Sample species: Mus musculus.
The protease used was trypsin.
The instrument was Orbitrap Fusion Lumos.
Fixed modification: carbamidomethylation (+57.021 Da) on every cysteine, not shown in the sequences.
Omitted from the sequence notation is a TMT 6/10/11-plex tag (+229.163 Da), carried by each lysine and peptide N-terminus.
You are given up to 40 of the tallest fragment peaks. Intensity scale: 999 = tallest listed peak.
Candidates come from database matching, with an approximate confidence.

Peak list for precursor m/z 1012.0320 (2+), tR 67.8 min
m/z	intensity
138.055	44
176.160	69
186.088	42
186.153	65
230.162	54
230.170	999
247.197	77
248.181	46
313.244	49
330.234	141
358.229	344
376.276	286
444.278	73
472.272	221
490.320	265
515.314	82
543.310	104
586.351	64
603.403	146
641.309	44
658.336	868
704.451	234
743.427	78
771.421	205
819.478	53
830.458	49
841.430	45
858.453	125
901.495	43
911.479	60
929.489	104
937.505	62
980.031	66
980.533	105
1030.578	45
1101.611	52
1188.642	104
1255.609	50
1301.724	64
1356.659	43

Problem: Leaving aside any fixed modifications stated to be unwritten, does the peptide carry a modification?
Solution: Yes. Mods: oxidation on M8.

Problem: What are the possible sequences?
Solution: QNADISAM(+15.99)QDTINK
Certainty: 0.99
Lower-ranked matches: none in contention

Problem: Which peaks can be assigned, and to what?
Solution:
376.28,y1
490.32,y2
603.40,y3
704.45,y4
819.48,y5
358.23,b1
472.27,b2
543.31,b3
658.34,b4
771.42,b5
858.45,b6
929.49,b7
1030.58,y7-CH4SO
1101.61,y8-CH4SO
1188.64,y9-CH4SO
1301.72,y10-CH4SO
641.31,b4-NH3
841.43,b6-NH3
911.48,b7-H2O
1255.61,b10-CH4SO
1356.66,b11-CH4SO
330.23,a1
444.28,a2
515.31,a3
743.43,a5
830.46,a6
901.50,a7
980.03,precursor-CH4SO++
186.09,int(NA)
230.17,whole tag
980.53,precursor-CH4SO++ M+1

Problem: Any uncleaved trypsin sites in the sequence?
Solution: No missed cleavages.

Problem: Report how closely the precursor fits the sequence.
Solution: Error +1.8 ppm vs. calculated m/z 1012.0302.

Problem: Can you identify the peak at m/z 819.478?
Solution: The ion at m/z 819.478 is y5, corresponding to the last 5 residues (DTINK), charge 1+.